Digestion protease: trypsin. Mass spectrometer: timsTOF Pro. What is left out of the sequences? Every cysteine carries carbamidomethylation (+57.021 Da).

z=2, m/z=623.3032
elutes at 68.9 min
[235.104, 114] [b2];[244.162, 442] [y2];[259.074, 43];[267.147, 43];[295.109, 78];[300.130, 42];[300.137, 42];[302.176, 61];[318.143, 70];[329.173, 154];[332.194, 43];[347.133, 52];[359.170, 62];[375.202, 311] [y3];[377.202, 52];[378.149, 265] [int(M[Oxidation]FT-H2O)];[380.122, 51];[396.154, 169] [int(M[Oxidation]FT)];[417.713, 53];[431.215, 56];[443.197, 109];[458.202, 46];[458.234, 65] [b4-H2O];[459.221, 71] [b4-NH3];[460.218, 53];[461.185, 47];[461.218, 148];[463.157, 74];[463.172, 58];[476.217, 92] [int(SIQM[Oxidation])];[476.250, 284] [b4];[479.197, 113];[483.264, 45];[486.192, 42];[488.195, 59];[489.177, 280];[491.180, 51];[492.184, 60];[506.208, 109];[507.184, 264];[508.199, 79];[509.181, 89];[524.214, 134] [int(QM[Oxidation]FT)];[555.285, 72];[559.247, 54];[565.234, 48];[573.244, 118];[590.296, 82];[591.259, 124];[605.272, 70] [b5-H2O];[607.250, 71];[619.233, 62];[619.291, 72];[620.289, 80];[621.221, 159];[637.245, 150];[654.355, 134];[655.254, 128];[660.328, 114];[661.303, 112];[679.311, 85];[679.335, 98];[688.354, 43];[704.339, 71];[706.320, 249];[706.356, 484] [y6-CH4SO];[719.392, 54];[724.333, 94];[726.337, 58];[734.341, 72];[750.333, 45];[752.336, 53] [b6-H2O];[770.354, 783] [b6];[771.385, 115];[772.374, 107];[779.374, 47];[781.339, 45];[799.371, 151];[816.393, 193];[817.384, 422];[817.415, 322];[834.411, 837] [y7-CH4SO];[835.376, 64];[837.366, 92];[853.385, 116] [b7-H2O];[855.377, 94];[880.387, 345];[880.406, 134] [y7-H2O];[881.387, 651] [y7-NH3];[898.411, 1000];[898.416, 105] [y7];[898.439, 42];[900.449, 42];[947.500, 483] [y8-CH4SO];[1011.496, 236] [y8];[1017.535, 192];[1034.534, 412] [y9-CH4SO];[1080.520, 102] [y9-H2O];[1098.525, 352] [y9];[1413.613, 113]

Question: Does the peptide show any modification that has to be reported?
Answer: Yes (oxidation on M5).

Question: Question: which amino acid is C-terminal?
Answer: K (lysine).

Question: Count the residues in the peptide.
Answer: 10 amino acid residues.

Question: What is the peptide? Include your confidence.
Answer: FSIQM[Oxidation]FTMPK (high)

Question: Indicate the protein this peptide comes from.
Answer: Uncharacterized LOC116054692 (LOC116054692, A0A8C9Y2M6, Sander lucioperca), residues 916 to 925.

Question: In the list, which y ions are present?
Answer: y2, y3, y7, y8 and y9.

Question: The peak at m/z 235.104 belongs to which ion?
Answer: m/z 235.104 represents b2, namely the first 2 residues (FS), charge 1+.